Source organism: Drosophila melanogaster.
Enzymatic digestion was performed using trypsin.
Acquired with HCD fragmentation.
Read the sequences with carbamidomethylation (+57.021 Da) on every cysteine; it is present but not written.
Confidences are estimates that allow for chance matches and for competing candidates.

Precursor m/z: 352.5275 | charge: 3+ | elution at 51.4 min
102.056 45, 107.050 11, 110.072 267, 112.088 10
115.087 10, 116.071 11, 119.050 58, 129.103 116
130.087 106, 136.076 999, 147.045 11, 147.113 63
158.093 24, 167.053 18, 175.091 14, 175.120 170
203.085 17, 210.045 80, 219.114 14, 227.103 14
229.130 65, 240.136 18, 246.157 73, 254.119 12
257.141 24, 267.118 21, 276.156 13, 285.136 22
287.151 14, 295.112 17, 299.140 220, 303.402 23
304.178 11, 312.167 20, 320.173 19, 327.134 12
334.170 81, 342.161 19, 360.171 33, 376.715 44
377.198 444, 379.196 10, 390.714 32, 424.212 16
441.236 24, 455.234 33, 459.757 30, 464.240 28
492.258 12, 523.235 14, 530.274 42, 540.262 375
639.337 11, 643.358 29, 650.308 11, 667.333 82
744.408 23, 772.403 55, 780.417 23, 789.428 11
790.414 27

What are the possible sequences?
{"HFRPEIEK": "secure"}

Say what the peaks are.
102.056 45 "imm. E", 107.050 11 "?", 110.072 267 "imm. H", 112.088 10 "imm. R-NH3"
115.087 10 "?", 116.071 11 "?", 119.050 58 "?", 129.103 116 "y1-H2O"
130.087 106 "y1-NH3", 136.076 999 "?", 147.045 11 "?", 147.113 63 "y1"
158.093 24 "?", 167.053 18 "?", 175.091 14 "?", 175.120 170 "?"
203.085 17 "?", 210.045 80 "?", 219.114 14 "?", 227.103 14 "?"
229.130 65 "?", 240.136 18 "?", 246.157 73 "?", 254.119 12 "?"
257.141 24 "a2", 267.118 21 "?", 276.156 13 "y2", 285.136 22 "b2"
287.151 14 "?", 295.112 17 "?", 299.140 220 "?", 303.402 23 "?"
304.178 11 "?", 312.167 20 "?", 320.173 19 "?", 327.134 12 "?"
334.170 81 "b5^2+", 342.161 19 "?", 360.171 33 "?", 376.715 44 "?"
377.198 444 "?", 379.196 10 "?", 390.714 32 "b6^2+", 424.212 16 "b3-NH3"
441.236 24 "b3", 455.234 33 "b7^2+", 459.757 30 "y7^2+", 464.240 28 "?"
492.258 12 "?", 523.235 14 "?", 530.274 42 "?", 540.262 375 "?"
639.337 11 "a5", 643.358 29 "?", 650.308 11 "b5-NH3", 667.333 82 "b5"
744.408 23 "?", 772.403 55 "?", 780.417 23 "b6", 789.428 11 "?"
790.414 27 "?"

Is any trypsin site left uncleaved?
None present.

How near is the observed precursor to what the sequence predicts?
Theoretical m/z = 352.5259, thus error = +4.4 ppm.

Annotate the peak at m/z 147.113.
The peak at m/z 147.113 belongs to y1, i.e. the last residue (K), charge 1+.